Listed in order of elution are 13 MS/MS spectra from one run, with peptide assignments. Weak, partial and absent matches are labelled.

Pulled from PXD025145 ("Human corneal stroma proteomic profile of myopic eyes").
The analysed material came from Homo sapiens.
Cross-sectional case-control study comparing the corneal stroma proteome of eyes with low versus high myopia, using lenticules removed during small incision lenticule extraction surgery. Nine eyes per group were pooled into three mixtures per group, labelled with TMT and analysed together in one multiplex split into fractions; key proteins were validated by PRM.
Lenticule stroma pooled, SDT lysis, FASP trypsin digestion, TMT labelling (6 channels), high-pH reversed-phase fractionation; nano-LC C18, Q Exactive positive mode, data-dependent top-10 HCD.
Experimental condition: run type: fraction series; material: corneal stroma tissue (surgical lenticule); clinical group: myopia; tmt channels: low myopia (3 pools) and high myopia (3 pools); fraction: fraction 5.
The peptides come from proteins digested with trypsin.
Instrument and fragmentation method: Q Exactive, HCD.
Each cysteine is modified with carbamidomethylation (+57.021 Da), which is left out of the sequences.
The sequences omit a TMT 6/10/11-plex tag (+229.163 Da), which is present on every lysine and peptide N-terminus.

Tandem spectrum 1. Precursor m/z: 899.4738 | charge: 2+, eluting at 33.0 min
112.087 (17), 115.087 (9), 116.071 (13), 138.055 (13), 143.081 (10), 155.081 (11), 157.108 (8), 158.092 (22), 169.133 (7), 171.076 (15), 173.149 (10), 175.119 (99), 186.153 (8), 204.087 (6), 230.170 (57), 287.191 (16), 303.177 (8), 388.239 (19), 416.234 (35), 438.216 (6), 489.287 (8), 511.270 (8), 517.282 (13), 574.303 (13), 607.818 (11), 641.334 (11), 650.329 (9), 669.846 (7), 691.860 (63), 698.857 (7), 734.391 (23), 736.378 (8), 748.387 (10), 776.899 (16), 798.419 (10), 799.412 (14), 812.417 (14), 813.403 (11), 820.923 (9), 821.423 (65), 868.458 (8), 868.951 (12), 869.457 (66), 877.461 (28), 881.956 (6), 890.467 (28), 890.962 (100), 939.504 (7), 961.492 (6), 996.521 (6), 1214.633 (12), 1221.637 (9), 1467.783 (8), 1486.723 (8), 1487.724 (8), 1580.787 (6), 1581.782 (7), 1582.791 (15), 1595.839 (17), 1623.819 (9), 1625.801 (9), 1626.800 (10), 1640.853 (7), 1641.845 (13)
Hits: unidentified

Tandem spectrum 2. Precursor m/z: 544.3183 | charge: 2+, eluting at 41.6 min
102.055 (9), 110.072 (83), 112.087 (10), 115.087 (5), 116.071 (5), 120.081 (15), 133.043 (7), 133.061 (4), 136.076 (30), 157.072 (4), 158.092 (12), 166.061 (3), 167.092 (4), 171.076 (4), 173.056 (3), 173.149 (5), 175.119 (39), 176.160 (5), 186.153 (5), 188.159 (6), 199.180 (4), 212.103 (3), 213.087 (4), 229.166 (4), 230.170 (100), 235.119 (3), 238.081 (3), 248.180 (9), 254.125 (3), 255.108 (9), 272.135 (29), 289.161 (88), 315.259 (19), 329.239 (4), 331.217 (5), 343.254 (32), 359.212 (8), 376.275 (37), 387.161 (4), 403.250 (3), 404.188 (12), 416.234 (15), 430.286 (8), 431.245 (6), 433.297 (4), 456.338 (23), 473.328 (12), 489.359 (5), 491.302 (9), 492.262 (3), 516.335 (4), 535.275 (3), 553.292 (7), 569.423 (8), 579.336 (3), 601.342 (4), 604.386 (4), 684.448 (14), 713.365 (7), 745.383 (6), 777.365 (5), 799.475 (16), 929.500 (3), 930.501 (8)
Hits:
1. ILTP(+15.99)ENR, probability 40%
Labelled peaks:
m/z 102.055: imm(E)
m/z 112.087: imm(R-17)
m/z 158.092: y1-17
m/z 175.119: y1
m/z 230.170: tag ion
m/z 272.135: y2-17
m/z 289.161: y2
m/z 315.259: a1
m/z 343.254: b1
m/z 456.338: b2
m/z 745.383: y6
m/z 799.475: b5

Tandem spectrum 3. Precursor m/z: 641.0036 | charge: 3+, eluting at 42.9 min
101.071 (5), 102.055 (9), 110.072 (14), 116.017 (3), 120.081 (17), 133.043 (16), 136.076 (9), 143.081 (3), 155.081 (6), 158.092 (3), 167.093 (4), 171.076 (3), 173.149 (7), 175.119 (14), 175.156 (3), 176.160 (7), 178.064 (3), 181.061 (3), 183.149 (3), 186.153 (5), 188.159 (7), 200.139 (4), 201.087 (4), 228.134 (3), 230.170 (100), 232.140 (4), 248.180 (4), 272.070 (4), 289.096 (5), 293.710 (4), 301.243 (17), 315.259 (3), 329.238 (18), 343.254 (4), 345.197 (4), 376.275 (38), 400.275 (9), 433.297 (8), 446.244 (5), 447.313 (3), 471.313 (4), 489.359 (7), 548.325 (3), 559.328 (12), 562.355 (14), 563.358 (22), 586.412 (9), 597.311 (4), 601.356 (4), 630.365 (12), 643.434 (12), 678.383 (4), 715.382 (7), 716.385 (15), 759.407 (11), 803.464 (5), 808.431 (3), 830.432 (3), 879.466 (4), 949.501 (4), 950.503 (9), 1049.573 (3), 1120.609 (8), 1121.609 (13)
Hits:
1. N(+0.98)TIAECQACGPLK, probability 99%
Modified residues: deamidation on N1 | Monoisotopic mass: 1919.9851 Da | Share of listed intensity explained: 44% | Organism: Homo sapiens
Labelled peaks:
m/z 101.071: imm(Q)
m/z 102.055: imm(E)
m/z 133.043: imm(C(cam))
m/z 230.170: tag ion
m/z 289.096: ACG internal
m/z 293.710: y3^2+
m/z 345.197: b1
m/z 376.275: y1
m/z 446.244: b2
m/z 489.359: y2
m/z 559.328: b3
m/z 586.412: y3
m/z 630.365: b4
m/z 643.434: y4
m/z 759.407: b5
m/z 803.464: y5

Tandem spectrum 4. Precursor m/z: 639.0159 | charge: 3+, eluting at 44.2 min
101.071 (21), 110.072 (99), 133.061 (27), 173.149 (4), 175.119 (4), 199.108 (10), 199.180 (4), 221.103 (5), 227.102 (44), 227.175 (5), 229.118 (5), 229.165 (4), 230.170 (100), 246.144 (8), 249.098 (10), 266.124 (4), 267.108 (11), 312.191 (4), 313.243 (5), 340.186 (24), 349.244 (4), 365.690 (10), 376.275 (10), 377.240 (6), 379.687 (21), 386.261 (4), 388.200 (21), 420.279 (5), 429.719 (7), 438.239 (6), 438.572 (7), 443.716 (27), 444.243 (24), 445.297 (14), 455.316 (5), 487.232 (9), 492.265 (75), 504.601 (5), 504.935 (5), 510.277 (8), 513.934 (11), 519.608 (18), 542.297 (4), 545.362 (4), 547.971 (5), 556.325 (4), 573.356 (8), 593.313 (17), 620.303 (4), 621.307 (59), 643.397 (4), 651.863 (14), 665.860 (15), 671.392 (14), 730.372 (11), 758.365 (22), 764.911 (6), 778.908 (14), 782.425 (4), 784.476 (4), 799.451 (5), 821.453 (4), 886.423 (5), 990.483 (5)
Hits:
1. FDEHQSKPEILN, probability 99%
Modified residues: only the fixed ones | Monoisotopic mass: 1914.0253 Da | Share of listed intensity explained: 75% | Organism: Homo sapiens
Labelled peaks:
m/z 101.071: imm(Q)
m/z 110.072: imm(H)
m/z 133.061: y1
m/z 199.108: PE-28 internal
m/z 199.180: IL-28 internal
m/z 227.102: PE internal
m/z 227.175: IL internal
m/z 229.118: y2-17
m/z 230.170: tag ion
m/z 246.144: y2
m/z 249.098: EH-18 internal
m/z 266.124: HQ internal
m/z 267.108: EH internal
m/z 340.186: PEI internal
m/z 349.244: a1
m/z 377.240: b1
m/z 379.687: b4^2+
m/z 443.716: b5^2+
m/z 445.297: SK internal
m/z 455.316: KP internal
m/z 487.232: b6^2+
m/z 492.265: b2
m/z 573.356: QSK internal
m/z 593.313: a3
m/z 621.307: b3
m/z 665.860: b7^2+
m/z 671.392: SKPE internal
m/z 730.372: a4
m/z 758.365: b4
m/z 778.908: b9^2+
m/z 886.423: b5

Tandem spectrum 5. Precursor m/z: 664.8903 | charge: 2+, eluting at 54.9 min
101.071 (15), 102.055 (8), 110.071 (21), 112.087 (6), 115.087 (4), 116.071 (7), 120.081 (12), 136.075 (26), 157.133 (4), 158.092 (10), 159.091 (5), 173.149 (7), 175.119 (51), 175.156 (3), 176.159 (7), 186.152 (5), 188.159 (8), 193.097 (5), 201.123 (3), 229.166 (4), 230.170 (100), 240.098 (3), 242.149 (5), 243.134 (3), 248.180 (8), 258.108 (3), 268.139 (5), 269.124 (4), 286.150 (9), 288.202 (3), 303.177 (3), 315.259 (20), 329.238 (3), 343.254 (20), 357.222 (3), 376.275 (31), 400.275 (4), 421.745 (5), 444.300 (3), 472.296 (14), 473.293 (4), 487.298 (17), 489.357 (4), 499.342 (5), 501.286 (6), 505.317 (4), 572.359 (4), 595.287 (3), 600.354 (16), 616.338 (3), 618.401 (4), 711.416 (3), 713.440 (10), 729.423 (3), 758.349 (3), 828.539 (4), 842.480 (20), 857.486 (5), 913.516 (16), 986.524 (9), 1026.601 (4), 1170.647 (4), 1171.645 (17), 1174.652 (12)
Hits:
1. IQ(+0.98)QLEALQR, probability 99%
Modified residues: deamidation on Q2 | Monoisotopic mass: 1327.7663 Da | Share of listed intensity explained: 58% | Organism: Homo sapiens
Labelled peaks:
m/z 101.071: imm(Q)
m/z 102.055: imm(E)
m/z 112.087: imm(R-17)
m/z 158.092: y1-17
m/z 175.119: y1
m/z 230.170: tag ion
m/z 286.150: y2-17
m/z 303.177: y2
m/z 315.259: a1
m/z 343.254: b1
m/z 444.300: a2
m/z 472.296: b2
m/z 487.298: y4
m/z 572.359: a3
m/z 600.354: b3
m/z 616.338: y5
m/z 711.416: y6-18
m/z 713.440: b4
m/z 729.423: y6
m/z 842.480: b5
m/z 857.486: y7
m/z 913.516: b6
m/z 986.524: y8
m/z 1026.601: b7

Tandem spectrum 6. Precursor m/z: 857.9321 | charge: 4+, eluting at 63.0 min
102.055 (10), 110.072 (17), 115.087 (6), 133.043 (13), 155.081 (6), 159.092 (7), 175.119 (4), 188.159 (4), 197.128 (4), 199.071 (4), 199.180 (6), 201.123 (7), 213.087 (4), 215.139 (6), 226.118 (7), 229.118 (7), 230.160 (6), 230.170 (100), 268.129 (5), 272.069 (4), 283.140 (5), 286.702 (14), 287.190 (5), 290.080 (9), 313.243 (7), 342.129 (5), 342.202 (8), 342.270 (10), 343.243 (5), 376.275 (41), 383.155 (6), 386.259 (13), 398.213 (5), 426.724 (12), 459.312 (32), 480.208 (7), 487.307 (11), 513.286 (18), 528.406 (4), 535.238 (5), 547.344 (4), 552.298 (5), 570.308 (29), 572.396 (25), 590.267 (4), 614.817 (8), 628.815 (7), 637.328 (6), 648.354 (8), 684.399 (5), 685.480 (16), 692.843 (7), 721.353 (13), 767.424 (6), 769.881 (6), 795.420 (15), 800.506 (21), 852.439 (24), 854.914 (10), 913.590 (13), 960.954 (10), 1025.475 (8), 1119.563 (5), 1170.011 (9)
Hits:
1. GPEGPQGPP(+15.99)GHQGPP(+15.99)GPDECEILDIIM(+15.99)K, probability 35%
Labelled peaks:
m/z 102.055: imm(E)
m/z 110.072: imm(H)
m/z 133.043: imm(C(cam))
m/z 230.170: tag ion
m/z 268.129: GPP(+15.99) internal
m/z 283.140: GPQ internal
m/z 287.190: b1
m/z 342.129: PDE internal
m/z 342.202: ILD internal
m/z 376.275: y1
m/z 383.155: P(+15.99)GPD internal
m/z 459.312: y2-64
m/z 480.208: PP(+15.99)GPD internal
m/z 513.286: b3
m/z 552.298: b4-18
m/z 570.308: b4
m/z 572.396: y3-64
m/z 590.267: PP(+15.99)GHQG internal
m/z 628.815: b11^2+
m/z 685.480: y4-64
m/z 692.843: b12^2+
m/z 721.353: b13^2+
m/z 767.424: a6
m/z 769.881: b14^2+
m/z 795.420: b6
m/z 800.506: y5-64
m/z 852.439: b7
m/z 854.914: b16^2+
m/z 913.590: y6-64
m/z 960.954: b18^2+
m/z 1025.475: b19^2+
m/z 1119.563: b10
m/z 1170.011: b21^2+

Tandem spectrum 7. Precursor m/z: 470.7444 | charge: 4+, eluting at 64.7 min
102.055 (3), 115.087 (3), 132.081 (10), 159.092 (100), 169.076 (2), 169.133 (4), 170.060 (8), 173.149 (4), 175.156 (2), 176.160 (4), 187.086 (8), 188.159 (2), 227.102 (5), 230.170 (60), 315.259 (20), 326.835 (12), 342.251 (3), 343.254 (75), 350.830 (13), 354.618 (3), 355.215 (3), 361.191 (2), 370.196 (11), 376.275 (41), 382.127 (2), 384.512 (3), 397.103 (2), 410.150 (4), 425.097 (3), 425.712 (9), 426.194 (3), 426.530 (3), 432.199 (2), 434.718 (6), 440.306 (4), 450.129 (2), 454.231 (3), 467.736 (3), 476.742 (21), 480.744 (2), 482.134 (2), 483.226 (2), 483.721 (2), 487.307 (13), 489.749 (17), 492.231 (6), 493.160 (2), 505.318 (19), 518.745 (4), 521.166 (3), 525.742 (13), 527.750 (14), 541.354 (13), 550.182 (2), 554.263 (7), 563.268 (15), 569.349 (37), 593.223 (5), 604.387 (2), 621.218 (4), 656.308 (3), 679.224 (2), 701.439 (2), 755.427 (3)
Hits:
1. LPEWAADEPVEK with a calcium ion in place of two protons (+37.947 Da) (unlocalised), probability 90%
Organism: Homo sapiens
Labelled peaks:
m/z 102.055: imm(E)
m/z 159.092: imm(W)
m/z 227.102: PE internal
m/z 230.170: tag ion
m/z 315.259: a1
m/z 343.254: b1
m/z 376.275: y1
m/z 425.097: AADE(+37.95) internal
m/z 425.712: y5-18^2+
m/z 434.718: y5^2+
m/z 440.306: b2
m/z 483.226: y6-18^2+
m/z 483.721: y6-17^2+
m/z 487.307: y2-18
m/z 492.231: y6^2+
m/z 493.160: E(+37.95)PVE internal
m/z 505.318: y2
m/z 518.745: y7-18^2+
m/z 527.750: y7^2+
m/z 541.354: a3
m/z 554.263: y8-18^2+
m/z 563.268: y8^2+
m/z 569.349: b3
m/z 604.387: y3
m/z 656.308: y9^2+
m/z 701.439: y4
m/z 755.427: b4

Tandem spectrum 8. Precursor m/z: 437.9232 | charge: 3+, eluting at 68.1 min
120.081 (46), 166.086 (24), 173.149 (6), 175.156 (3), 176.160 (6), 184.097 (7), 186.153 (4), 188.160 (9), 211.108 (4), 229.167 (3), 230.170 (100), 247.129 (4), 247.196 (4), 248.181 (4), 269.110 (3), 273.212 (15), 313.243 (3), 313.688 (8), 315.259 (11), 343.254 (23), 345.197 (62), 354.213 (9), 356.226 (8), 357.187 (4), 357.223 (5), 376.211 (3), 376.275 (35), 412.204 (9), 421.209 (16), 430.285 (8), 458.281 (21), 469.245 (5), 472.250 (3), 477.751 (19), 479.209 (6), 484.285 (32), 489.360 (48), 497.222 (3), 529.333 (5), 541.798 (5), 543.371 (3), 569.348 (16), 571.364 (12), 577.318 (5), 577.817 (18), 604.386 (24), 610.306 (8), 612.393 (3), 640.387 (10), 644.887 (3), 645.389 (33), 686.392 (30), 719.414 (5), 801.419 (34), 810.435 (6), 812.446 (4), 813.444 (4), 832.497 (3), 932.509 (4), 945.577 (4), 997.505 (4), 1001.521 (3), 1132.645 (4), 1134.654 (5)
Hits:
1. DLLDDLK + a sodium ion in place of a proton (+21.982 Da) (site open), probability 85%
2. DLIDDLK, carrying a sodium ion in place of a proton (+21.982 Da) at an undetermined site, probability 5%
Labelled peaks, assuming the first:
m/z 230.170: tag ion
m/z 313.688: y3^2+
m/z 345.197: b1
m/z 376.275: y1
m/z 430.285: a2
m/z 458.281: b2
m/z 479.209: LLDD(+21.98) internal
m/z 484.285: y6^2+
m/z 489.360: y2
m/z 543.371: a3
m/z 571.364: b3
m/z 686.392: b4

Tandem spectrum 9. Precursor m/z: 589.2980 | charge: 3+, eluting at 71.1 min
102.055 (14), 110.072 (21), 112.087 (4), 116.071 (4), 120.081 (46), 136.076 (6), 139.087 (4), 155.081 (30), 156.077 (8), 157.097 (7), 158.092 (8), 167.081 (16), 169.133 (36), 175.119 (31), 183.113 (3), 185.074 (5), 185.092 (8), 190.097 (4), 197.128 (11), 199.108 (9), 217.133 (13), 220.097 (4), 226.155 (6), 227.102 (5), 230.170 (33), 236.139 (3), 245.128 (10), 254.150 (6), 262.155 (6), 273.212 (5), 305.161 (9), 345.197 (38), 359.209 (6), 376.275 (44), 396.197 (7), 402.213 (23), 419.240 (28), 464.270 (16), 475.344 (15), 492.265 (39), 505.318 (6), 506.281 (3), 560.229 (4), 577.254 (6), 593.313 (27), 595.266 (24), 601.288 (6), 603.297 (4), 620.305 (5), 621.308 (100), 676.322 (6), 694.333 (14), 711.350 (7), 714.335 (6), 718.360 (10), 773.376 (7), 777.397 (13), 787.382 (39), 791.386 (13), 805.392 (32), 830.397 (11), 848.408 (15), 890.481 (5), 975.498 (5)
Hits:
1. DFEPSLGPVCP(+15.99)FR, probability 60%
2. DFEPSLGP(+15.99)VCPFR, probability 5%
Labelled peaks, assuming the first:
m/z 102.055: imm(E)
m/z 112.087: imm(R-17)
m/z 120.081: imm(F)
m/z 155.081: GP internal
m/z 157.097: PS-28 internal
m/z 158.092: y1-17
m/z 167.081: PS-18 internal
m/z 169.133: PV-28 internal
m/z 175.119: y1
m/z 185.092: PS internal
m/z 197.128: PV internal
m/z 199.108: EP-28 internal
m/z 227.102: EP internal
m/z 230.170: tag ion
m/z 254.150: GPV internal
m/z 305.161: y2-17
m/z 345.197: b1
m/z 396.197: y6^2+
m/z 464.270: a2
m/z 492.265: b2
m/z 577.254: y4-18
m/z 593.313: a3
m/z 595.266: y4
m/z 603.297: b3-18
m/z 621.308: b3
m/z 694.333: y5
m/z 711.350: y12^2+
m/z 718.360: b4
m/z 777.397: a5
m/z 787.382: b5-18
m/z 791.386: y6
m/z 805.392: b5
m/z 848.408: y7
m/z 975.498: b7

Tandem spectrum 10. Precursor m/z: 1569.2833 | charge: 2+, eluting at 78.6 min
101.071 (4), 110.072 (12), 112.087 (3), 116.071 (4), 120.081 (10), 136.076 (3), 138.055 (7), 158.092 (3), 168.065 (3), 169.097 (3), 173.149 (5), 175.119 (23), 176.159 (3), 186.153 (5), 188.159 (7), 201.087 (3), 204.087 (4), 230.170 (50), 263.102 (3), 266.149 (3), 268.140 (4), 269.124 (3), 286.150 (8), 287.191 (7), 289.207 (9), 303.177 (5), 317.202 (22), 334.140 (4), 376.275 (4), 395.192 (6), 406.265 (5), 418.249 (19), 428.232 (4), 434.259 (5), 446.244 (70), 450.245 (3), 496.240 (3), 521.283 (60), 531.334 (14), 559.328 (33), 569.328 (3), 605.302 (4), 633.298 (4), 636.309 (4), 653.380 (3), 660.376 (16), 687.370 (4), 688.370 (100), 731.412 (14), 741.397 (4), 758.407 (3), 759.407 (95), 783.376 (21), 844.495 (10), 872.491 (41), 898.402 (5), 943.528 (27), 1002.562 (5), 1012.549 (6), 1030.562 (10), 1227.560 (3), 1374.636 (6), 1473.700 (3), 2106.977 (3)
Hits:
1. SELEAIASPPAETHVFTVEDFDAFQR at M+2, probability 99%
Modified residues: only the fixed ones | Monoisotopic mass: 3134.5399 Da | Share of listed intensity explained: 89% | Organism: Homo sapiens
Labelled peaks:
m/z 101.071: imm(Q)
m/z 110.072: imm(H)
m/z 112.087: imm(R-17)
m/z 120.081: imm(F)
m/z 158.092: y1-17
m/z 169.097: PA internal
m/z 175.119: y1
m/z 201.087: EA internal
m/z 230.170: tag ion
m/z 263.102: DF internal
m/z 266.149: PPA internal
m/z 286.150: y2-17
m/z 289.207: a1
m/z 303.177: y2
m/z 317.202: b1
m/z 334.140: FDA internal
m/z 395.192: PPAE internal
m/z 418.249: a2
m/z 428.232: b2-18
m/z 446.244: b2
m/z 450.245: y3
m/z 496.240: PPAET internal
m/z 521.283: y4
m/z 531.334: a3
m/z 559.328: b3
m/z 633.298: PPAETH internal
m/z 636.309: y5
m/z 660.376: a4
m/z 688.370: b4
m/z 731.412: a5
m/z 741.397: b5-18
m/z 759.407: b5
m/z 783.376: y6
m/z 844.495: a6
m/z 872.491: b6
m/z 898.402: y7
m/z 943.528: b7
m/z 1002.562: a8
m/z 1012.549: b8-18
m/z 1030.562: b8
m/z 1227.560: y10
m/z 1374.636: y11
m/z 1473.700: y12

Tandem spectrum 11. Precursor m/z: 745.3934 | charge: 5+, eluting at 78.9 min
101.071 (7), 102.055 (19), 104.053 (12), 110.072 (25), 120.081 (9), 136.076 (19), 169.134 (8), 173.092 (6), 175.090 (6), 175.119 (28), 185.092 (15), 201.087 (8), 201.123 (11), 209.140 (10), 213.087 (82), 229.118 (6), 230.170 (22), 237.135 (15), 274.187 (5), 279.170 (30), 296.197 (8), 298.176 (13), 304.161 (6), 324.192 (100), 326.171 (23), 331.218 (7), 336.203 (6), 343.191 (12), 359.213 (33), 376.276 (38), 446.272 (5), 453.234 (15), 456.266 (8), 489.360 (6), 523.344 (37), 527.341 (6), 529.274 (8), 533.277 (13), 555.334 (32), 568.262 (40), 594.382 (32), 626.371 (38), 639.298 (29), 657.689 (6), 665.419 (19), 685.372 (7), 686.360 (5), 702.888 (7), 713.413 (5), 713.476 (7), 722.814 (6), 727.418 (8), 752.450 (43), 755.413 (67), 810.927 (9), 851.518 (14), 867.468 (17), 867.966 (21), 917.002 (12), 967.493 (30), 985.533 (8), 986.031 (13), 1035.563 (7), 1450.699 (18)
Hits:
1. EPVAEPDIMATN(+0.98)GVVHVITNVLQPPAN(+0.98)RPQER, probability 90%
Modified residues: deamidation on N12 and deamidation on N27 | Monoisotopic mass: 3721.9300 Da | Share of listed intensity explained: 42% | Organism: Homo sapiens
Labelled peaks:
m/z 101.071: imm(Q)
m/z 102.055: imm(E)
m/z 104.053: imm(M)
m/z 110.072: imm(H)
m/z 175.119: y1
m/z 230.170: tag ion
m/z 304.161: y2
m/z 326.171: PDI internal
m/z 331.218: a1
m/z 336.203: VVH internal
m/z 343.191: y5^2+
m/z 359.213: b1
m/z 456.266: b2
m/z 527.341: a3
m/z 529.274: y4
m/z 533.277: y9^2+
m/z 555.334: b3
m/z 626.371: b4
m/z 685.372: y5
m/z 727.418: a5
m/z 755.413: b5
m/z 810.927: y14^2+
m/z 867.468: y15^2+
m/z 867.966: y15^2+ M+1
m/z 917.002: y16^2+
m/z 967.493: b7
m/z 985.533: y17^2+
m/z 986.031: y17^2+ M+1

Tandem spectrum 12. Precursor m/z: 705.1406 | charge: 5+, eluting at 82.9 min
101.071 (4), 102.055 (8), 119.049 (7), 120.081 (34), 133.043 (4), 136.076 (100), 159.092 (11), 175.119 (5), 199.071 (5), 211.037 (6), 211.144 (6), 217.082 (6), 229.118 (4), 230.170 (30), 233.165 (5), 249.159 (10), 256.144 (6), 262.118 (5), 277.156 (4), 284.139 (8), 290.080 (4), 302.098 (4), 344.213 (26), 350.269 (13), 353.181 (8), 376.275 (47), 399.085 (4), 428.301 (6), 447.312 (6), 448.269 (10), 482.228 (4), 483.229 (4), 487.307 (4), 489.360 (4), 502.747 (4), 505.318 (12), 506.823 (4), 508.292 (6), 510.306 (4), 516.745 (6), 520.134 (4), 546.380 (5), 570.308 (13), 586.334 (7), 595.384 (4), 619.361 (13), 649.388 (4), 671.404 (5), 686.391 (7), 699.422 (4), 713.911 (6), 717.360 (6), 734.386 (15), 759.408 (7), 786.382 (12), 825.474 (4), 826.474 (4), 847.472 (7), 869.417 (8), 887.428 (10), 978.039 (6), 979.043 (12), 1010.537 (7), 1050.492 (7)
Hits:
1. NPETDTYILFNPWCEDDAVYLDNEK at M+2, probability 90%
Modified residues: only the fixed ones | Monoisotopic mass: 3518.6594 Da | Share of listed intensity explained: 70% | Organism: Homo sapiens
Labelled peaks:
m/z 102.055: imm(E)
m/z 120.081: imm(F)
m/z 133.043: imm(C(cam))
m/z 136.076: imm(Y)
m/z 159.092: imm(W)
m/z 199.071: TD-18 internal
m/z 217.082: TD internal
m/z 229.118: LD internal
m/z 230.170: tag ion
m/z 249.159: YI-28 internal
m/z 256.144: PW-28 internal
m/z 262.118: FN internal
m/z 277.156: YI internal
m/z 284.139: PW internal
m/z 290.080: CE internal
m/z 302.098: DDA internal
m/z 344.213: b1
m/z 376.275: y1
m/z 487.307: y2-18
m/z 505.318: y2
m/z 520.134: CEDD internal
m/z 570.308: b3
m/z 619.361: y3
m/z 717.360: y4-17
m/z 734.386: y4
m/z 786.382: b5
m/z 847.472: y5
m/z 869.417: b6-18
m/z 887.428: b6
m/z 1010.537: y6
m/z 1050.492: b7

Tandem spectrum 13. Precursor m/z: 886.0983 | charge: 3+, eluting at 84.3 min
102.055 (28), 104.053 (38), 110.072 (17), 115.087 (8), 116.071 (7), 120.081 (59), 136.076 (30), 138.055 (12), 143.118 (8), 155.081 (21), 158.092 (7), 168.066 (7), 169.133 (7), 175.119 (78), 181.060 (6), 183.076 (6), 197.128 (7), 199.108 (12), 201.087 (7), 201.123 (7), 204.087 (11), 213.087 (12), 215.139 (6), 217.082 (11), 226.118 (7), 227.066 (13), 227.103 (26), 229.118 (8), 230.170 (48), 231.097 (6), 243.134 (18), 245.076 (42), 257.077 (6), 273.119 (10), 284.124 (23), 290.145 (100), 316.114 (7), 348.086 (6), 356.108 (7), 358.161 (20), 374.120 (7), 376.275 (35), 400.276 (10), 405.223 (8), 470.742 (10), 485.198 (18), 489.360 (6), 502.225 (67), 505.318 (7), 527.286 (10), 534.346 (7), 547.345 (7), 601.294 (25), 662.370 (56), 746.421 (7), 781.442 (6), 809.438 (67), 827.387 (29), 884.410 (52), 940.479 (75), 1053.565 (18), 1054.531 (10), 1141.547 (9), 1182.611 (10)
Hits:
1. GLFDFMLEDEASGIGP(+15.99)EVPDDR at M+2, probability 45%
2. GLFDFM(+15.99)LEDEASGIGPEVPDDR at M+2, probability 45%
Organism: Homo sapiens
Labelled peaks, assuming the first:
m/z 102.055: imm(E)
m/z 104.053: imm(M)
m/z 120.081: imm(F)
m/z 158.092: y1-17
m/z 169.133: VP-28 internal
m/z 175.119: y1
m/z 183.076: EA-18 internal
m/z 197.128: VP internal
m/z 201.087: EA internal
m/z 201.123: EV-28 internal
m/z 213.087: PD internal
m/z 215.139: LE-28 internal
m/z 217.082: ED-28 internal
m/z 227.066: ED-18 internal
m/z 229.118: EV internal
m/z 230.170: tag ion
m/z 243.134: LE internal
m/z 245.076: ED internal
m/z 273.119: y2-17
m/z 290.145: y2
m/z 316.114: DEA internal
m/z 356.108: EDE-18 internal
m/z 358.161: LED internal
m/z 374.120: EDE internal
m/z 400.276: b2
m/z 485.198: y4-17
m/z 502.225: y4
m/z 547.345: b3
m/z 601.294: y5
m/z 662.370: b4
m/z 781.442: a5
m/z 809.438: b5
m/z 940.479: b6
m/z 1053.565: b7
m/z 1182.611: b8